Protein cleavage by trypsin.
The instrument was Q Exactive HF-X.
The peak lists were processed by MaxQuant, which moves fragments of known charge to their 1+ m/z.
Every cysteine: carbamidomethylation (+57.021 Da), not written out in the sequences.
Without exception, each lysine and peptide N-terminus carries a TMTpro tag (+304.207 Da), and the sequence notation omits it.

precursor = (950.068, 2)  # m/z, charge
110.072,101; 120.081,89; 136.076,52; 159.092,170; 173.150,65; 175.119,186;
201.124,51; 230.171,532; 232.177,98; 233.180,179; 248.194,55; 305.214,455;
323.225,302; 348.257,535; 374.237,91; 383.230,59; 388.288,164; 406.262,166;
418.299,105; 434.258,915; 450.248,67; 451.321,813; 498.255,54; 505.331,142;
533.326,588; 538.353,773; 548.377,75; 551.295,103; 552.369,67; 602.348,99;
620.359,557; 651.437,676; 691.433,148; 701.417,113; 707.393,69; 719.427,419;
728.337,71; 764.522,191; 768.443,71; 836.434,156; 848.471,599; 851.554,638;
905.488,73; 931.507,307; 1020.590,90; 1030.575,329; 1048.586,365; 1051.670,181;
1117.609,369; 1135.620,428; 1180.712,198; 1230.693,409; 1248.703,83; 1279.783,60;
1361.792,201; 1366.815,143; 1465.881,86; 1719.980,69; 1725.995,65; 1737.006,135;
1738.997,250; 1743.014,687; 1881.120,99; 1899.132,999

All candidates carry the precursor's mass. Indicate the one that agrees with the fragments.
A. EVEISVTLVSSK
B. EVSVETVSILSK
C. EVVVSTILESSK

B = EVSVETVSILSK. Looking at matched b and y ions, we get 7 for A, 19 for B and 7 for C.

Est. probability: 0.99
Interpreted peaks: 1899.132 precursor | 434.258 b1 | 451.321 y1 | 538.353 y2 | 651.437 y3 | 851.554 y5 | 848.471 b5 | 533.326 b2 | 620.359 b3 | 305.214 cleaved tag | 1135.620 b8 | 719.427 b4 | 1230.693 b9-H2O | 1117.609 b8-H2O | 1048.586 b7 | 1030.575 b7-H2O | 931.507 b6-H2O | 1361.792 b10 | 1180.712 y8 | 764.522 y4 | 1051.670 y7 | 406.262 a1 | 691.433 a4 | 1366.815 y10 | 505.331 a2 | 701.417 b4-H2O | 602.348 b3-H2O | 1020.590 a7 | 1465.881 y11 | 1248.703 b9 | 1279.783 y9 | 201.124 int(TV)